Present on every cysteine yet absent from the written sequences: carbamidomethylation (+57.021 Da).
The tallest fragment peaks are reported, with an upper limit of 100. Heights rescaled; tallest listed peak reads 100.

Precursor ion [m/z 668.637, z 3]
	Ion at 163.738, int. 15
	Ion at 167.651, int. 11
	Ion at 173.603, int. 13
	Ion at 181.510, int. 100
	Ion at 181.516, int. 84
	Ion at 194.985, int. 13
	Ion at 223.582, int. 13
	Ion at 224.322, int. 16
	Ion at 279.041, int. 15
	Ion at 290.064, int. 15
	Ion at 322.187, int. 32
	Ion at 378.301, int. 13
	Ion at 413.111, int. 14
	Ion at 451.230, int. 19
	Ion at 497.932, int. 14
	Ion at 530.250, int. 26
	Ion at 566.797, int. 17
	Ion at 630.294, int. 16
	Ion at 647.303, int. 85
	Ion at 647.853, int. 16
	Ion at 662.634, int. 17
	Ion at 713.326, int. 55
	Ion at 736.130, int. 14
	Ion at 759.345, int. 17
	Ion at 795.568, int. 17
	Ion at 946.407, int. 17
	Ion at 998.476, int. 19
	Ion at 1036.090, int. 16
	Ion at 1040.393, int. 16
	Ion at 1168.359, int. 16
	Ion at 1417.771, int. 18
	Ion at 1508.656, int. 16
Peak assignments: 322.187 (y2 +FR), 451.230 (y3 +E), 713.326 (y5 +FD), 530.250 (y8^2 +M[+15.9949]AK), 630.294 (y15^3), 759.345 (b6), 647.303 (p-CH4SO^3), 662.634 (p-H2O^3)
Match: DRMINEADM[+15.9949]AKFDEFR
Match confidence: strong, 90%
Could also be: none in contention
Chemical formula: C84H130N24O29S2 | Calculated mass: 2002.8877 Da | Cleavages seen: 6 of 15 | Measured neutral mass: 2002.889 Da | Stretches of unproven order: R2-E6, A7-D8, M9-K11, F12-D13, F15-R16

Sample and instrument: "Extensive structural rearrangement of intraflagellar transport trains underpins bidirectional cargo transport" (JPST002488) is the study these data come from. The origin of the sample is Chlamydomonas reinhardtii. Sample conditions: strain: CC-4422 (dhc1b-3, mt+); genotype: dhc1b-3 temperature-sensitive dynein-2 heavy chain mutant; material: cilia; treatment: 34 °C for 10 hours, in situ DSSO cross-linking; medium: Tris-acetate-phosphate (TAP); extract: DSSO cross-linked peptides, size exclusion chromatography fraction; fraction: SEC B12. The proteins were cleaved with trypsin. MS used: Orbitrap Eclipse.